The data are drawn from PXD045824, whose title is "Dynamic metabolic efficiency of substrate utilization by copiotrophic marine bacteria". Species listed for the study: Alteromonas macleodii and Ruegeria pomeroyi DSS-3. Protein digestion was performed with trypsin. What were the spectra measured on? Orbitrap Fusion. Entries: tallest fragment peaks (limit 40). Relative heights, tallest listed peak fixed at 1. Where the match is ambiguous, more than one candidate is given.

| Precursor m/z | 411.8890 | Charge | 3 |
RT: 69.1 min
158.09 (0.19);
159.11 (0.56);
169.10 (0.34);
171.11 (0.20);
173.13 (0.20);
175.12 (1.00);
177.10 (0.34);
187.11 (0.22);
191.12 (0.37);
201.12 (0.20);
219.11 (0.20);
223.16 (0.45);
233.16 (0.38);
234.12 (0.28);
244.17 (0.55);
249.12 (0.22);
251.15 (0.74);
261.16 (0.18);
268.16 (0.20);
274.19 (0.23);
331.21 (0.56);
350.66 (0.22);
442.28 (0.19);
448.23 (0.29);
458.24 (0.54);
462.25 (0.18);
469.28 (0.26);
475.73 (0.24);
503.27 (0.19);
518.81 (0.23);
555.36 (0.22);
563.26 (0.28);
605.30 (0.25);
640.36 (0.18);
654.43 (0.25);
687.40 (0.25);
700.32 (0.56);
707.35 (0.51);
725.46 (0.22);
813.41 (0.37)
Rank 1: GLLHIHDC[Carbamidomethyl]LR 99%
Calculated monoisotopic mass: 1232.6448 Da | Precursor error: +0.3 ppm | Share of listed intensity explained: 26% | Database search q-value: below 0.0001 | Observed mass: 1232.645 Da | Order taken from the database: G1-L2, C8-L9
Ion assignments: 175.12 y1 +R, 448.23 y3 +C[Carbamidomethyl]L, 563.26 y4 +D, 700.32 y5 +H, 350.66 y5^2, 813.41 y6 +I, 475.73 y7^2 +H, 171.11 b2 +GL, 158.09 y1-NH3